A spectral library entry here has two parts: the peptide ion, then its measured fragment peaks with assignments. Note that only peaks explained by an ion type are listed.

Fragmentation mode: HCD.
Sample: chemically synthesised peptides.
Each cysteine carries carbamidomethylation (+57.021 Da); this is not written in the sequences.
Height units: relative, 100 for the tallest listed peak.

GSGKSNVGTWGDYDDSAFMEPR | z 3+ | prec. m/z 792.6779
1402.547: 41 "y12"
1345.556: 22 "y11"
1230.505: 34 "y10"
1067.445: 67 "y9"
1013.467: 21 "b11-H2O"
952.411: 48 "y8"
837.388: 57 "y7"
788.388: 36 "b9"
771.365: 27 "b9-NH3"
750.362: 40 "y6"
733.338: 24 "y6-NH3"
679.323: 100 "y5"
630.312: 40 "b7"
532.253: 34 "y4"
401.216: 21 "y3"
272.170: 68 "y2"
175.118: 24 "y1"
159.091: 55 "immonium W"
136.075: 35 "immonium Y"
120.080: 25 "immonium F"
Match probability: 0.99

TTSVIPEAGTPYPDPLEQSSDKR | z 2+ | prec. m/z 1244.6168
1986.923: 8 "y18"
1760.855: 3 "y16"
1689.800: 4 "y15"
1531.741: 21 "y13"
1434.691: 4 "y12"
1271.627: 17 "y11"
1059.543: 100 "y9"
1042.523: 7 "y9-NH3"
1041.535: 5 "y9-H2O"
993.981: 2 "y18^2"
984.962: 2 "y18-H2O^2"
849.409: 5 "y7"
720.361: 8 "y6"
636.317: 5 "y11^2"
592.307: 3 "y5"
502.290: 4 "b5"
484.277: 4 "b5-H2O"
474.293: 3 "a5"
468.245: 3 "int(PLEQ)"
456.210: 9 "int(PEAGT)"
389.203: 14 "b4"
371.192: 52 "b4-H2O"
361.209: 10 "a4"
355.162: 4 "int(PEAG)"
340.187: 3 "int(IPE)"
327.167: 3 "int(AGTP)"
326.171: 3 "int(DPL)"
303.214: 40 "y2"
300.192: 2 "int(SVI)"
298.140: 12 "int(PEA)"
290.135: 9 "b3"
288.154: 2 "int(TSV)"
272.124: 48 "b3-H2O"
270.144: 4 "int(TSV-H2O)"
261.124: 4 "int(PY)"
244.130: 2 "int(DK)"
233.128: 4 "int(PY-CO)"
227.103: 14 "int(PE)"
203.103: 14 "b2"
199.108: 5 "int(TP)"
187.107: 4 "int(SV)"
185.092: 5 "b2-H2O"
175.120: 10 "y1"
159.112: 5 "int(SV-CO)"
Match probability: 0.99

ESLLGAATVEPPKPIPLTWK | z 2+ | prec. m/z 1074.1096
1576.917: 11 "y14"
1404.821: 10 "y12"
1305.747: 15 "y11"
1287.753: 15 "y11-H2O"
1176.713: 100 "y10"
1158.695: 5 "y10-H2O"
1079.659: 9 "y9"
982.607: 4 "y8"
909.524: 3 "y17^2"
854.512: 24 "y7"
824.451: 6 "b9-H2O"
725.384: 8 "b8-H2O"
644.376: 40 "y5"
624.336: 7 "b7-H2O"
588.860: 5 "y10^2"
571.302: 3 "b6"
553.297: 10 "b6-H2O"
533.343: 21 "int(PPKPI)"
482.261: 7 "b5-H2O"
434.241: 9 "y3"
333.191: 7 "y2"
330.165: 12 "b3"
323.208: 13 "int(PPK)"
312.191: 4 "int(PLT)"
312.155: 20 "b3-H2O"
226.154: 5 "int(PK)"
217.082: 5 "b2"
201.123: 3 "int(SL)"
199.071: 6 "b2-H2O"
159.092: 5 "immonium W"
147.112: 4 "y1"
129.102: 6 "y1-H2O"
Match probability: 0.99